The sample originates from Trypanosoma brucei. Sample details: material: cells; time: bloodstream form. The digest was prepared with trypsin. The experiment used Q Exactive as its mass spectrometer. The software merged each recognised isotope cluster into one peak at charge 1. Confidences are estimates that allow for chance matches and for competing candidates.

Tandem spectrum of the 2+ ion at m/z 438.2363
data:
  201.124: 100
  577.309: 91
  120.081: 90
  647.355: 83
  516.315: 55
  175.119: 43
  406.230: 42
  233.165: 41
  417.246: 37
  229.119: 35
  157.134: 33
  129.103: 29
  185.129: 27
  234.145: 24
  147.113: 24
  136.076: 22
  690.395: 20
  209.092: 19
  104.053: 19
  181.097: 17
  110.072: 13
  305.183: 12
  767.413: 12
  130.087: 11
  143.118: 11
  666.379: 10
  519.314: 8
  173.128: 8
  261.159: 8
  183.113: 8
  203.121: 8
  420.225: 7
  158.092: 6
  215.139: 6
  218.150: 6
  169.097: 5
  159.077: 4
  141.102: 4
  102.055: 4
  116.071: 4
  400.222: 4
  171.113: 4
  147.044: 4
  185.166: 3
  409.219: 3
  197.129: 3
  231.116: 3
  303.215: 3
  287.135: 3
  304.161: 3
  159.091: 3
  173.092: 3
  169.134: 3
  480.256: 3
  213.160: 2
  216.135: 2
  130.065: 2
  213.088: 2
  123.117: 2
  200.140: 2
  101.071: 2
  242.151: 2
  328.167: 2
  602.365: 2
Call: DLMVLER, probability 98%
Modified residues: none | Chemical formula: C37H66N10O12S | Error: -0.2 ppm | Bond coverage: 5 of 6 | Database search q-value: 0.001 | Source protein: Uncharacterized protein (Tb10.70.4840, Q38BW4) | Residues: 102-108 | Precursor neutral mass: 874.458 Da | Order not fixed by the main ion series: D1-L2
Fragment annotation: 201.124 -> a2; 647.355 -> y5; 516.315 -> y4; 175.119 -> y1; 417.246 -> y3; 229.119 -> b2; 104.053 -> immonium M; 158.092 -> y1-NH3; 102.055 -> immonium E; 400.222 -> y3-NH3; 287.135 -> y2-NH3; 304.161 -> y2